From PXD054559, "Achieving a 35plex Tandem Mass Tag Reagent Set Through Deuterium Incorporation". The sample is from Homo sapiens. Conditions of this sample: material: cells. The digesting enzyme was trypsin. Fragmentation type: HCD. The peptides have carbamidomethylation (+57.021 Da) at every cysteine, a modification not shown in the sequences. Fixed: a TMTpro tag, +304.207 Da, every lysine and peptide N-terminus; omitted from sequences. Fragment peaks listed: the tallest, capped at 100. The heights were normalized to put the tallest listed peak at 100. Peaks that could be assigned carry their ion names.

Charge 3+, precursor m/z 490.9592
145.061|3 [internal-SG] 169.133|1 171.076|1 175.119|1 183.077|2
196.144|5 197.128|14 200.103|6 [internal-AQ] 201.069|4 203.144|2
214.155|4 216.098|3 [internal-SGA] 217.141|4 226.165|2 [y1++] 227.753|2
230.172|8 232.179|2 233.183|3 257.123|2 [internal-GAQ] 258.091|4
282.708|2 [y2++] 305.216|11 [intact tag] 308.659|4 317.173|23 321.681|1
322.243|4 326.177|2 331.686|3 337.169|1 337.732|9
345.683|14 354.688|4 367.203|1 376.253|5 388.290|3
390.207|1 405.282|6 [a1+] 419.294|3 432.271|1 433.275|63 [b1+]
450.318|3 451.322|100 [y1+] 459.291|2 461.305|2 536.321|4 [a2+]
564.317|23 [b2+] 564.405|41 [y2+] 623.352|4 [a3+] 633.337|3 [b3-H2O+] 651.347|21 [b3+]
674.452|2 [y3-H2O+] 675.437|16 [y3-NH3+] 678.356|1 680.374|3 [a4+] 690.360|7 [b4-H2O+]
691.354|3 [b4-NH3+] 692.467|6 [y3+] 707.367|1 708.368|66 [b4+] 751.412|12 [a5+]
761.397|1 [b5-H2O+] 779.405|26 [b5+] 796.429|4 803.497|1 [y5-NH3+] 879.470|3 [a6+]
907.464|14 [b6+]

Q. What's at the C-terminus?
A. K = lysine.

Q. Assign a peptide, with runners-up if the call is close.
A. QMSGAQIK, confident, 99%

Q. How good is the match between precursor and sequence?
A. That is an error of +2.5 ppm, since the calculated m/z is 490.9580.